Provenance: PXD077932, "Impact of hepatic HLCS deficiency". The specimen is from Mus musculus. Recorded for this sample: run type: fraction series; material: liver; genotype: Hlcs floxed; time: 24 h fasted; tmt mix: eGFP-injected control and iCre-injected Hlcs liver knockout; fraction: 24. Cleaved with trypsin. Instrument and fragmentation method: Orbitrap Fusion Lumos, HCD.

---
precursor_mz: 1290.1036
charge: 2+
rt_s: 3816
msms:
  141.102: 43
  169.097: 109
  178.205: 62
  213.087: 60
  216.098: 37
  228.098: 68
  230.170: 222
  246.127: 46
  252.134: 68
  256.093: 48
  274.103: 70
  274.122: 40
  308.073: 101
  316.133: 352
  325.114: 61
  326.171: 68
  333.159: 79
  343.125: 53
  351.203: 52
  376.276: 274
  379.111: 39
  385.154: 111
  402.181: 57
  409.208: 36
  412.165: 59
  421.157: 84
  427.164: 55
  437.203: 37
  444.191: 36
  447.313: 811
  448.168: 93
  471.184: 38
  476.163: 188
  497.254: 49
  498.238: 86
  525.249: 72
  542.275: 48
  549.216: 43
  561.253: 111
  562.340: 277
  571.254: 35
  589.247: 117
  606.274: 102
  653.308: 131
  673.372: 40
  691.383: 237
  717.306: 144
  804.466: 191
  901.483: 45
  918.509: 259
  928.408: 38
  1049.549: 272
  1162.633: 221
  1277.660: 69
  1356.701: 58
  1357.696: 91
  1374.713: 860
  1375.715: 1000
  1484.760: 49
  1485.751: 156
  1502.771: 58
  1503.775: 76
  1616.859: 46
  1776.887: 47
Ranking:
- DGTSQPAM(+15.99)C(+57.02)LQPDIMNLEDAK(+229.16): very strong
Mods: oxidation on M8, carbamidomethylation on C9 and a TMT 6/10/11-plex tag on K21; Chemical formula: C103[13C]4H176N27[15N]O39S3; Error: +0.4 ppm; Intensity explained: 82%; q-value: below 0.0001; Protein: Pyrethroid hydrolase Ces2a (Ces2a, Q8QZR3); Protein's organism: Mus musculus; Neutral mass: 2578.193 Da
Fragment assignments:
| m/z | ion |
|---|---|
| 141.10 | internal PA-CO |
| 169.10 | internal PA |
| 213.09 | internal PD |
| 216.10 | internal SQ |
| 230.17 | whole tag |
| 246.13 | internal C(+57.02)L-CO |
| 256.09 | b3-H2O |
| 274.10 | b3 |
| 274.12 | internal C(+57.02)L |
| 308.07 | internal M(+15.99)C(+57.02) |
| 316.13 | internal PAM(+15.99) |
| 326.17 | internal PDI |
| 343.13 | b4-H2O |
| 376.28 | y1 |
| 379.11 | internal AM(+15.99)C(+57.02) |
| 402.18 | internal C(+57.02)LQ |
| 421.16 | internal M(+15.99)C(+57.02)L |
| 444.19 | internal QPAM(+15.99) |
| 447.31 | y2 |
| 471.18 | b5-H2O |
| 476.16 | internal PAM(+15.99)C(+57.02) |
| 549.22 | internal M(+15.99)C(+57.02)LQ |
| 562.34 | y3 |
| 571.25 | internal PDIMN |
| 589.25 | internal PAM(+15.99)C(+57.02)L |
| 673.37 | y4-H2O |
| 691.38 | y4 |
| 717.31 | internal PAM(+15.99)C(+57.02)LQ |
| 804.47 | y5 |
| 901.48 | y6-NH3 |
| 918.51 | y6 |
| 1049.55 | y7 |
| 1162.63 | y8 |
| 1277.66 | y9 |
| 1356.70 | y10-H2O |
| 1357.70 | y10-NH3 |
| 1374.71 | y10 |
| 1375.72 | y10 M+1 |
| 1484.76 | y11-H2O |
| 1485.75 | y11-NH3 |
| 1502.77 | y11 |
| 1503.78 | y11 M+1 |